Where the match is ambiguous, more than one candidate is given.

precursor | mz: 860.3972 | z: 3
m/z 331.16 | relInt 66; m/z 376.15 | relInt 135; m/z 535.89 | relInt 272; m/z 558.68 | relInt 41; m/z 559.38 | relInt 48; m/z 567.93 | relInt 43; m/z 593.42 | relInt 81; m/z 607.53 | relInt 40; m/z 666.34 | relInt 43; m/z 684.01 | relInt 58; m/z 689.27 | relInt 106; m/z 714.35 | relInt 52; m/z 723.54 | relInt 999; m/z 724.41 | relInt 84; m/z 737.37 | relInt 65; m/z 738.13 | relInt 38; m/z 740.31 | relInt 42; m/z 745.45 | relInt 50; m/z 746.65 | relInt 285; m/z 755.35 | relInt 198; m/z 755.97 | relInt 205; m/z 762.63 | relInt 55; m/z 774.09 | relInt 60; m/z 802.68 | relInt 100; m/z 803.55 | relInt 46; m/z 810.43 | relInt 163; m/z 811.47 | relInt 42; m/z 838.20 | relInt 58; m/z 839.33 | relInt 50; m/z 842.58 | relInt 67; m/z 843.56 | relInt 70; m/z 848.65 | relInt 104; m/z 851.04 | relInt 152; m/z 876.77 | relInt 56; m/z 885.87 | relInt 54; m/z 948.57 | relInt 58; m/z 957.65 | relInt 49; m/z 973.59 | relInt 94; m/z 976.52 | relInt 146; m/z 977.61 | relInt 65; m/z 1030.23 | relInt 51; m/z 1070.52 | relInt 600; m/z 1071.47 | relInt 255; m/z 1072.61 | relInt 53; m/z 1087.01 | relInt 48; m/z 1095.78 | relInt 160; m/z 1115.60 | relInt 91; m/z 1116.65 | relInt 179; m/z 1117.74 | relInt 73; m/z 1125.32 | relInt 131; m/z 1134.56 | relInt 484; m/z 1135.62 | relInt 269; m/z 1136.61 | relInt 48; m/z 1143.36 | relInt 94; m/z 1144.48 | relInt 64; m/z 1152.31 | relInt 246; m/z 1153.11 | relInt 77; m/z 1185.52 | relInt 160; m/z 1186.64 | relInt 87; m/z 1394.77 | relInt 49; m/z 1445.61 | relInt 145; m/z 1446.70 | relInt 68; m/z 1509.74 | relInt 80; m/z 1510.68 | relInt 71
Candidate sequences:
1. YLLSSHFQGTPYDPYGSYGDPSK (firm)
Monoisotopic mass: 2578.1652 Da | Backbone bonds with an ion: 11 of 22 | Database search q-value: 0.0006 | Protein's organism: Butyrivibrio fibrisolvens | Measured neutral mass: 2578.170 Da | Stretches of unproven order: Y1-L2, S4-Q8, P11-Y12, G16-S17, Y18-D20, P21-K23
Peak labels: 331.16 y_3, 666.34 y_6, 810.43 y_8, 973.59 y_9, 1070.52 y_10, 535.89 y_10++, 1185.52 y_11, 593.42 y_11++, 1445.61 y_13, 723.54 y_13++, 774.09 y_14++, 802.68 y_15++, 1095.78 y_20++, 1152.31 y_21++, 976.52 b_8, 1134.56 b_10, 567.93 b_10++, 1394.77 b_12, 1509.74 b_13, 755.35 b_13++, 957.65 b_17++, 1125.32 b_20++, 714.35 y_13-H2O++, 607.53 b_11-H2O++, 746.65 b_13-H2O++, 811.47 y_8 M+1, 977.61 b_8 M+1, 1071.47 y_10 M+1, 1135.62 b_10 M+1, 1186.64 y_11 M+1, 1446.70 y_13 M+1, 1510.68 b_13 M+1

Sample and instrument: Recorded for this sample: medium: YCFA medium. The protease here was trypsin. Fragmentation technique: CID. Fragment m/z values are accurate only to about 0.5.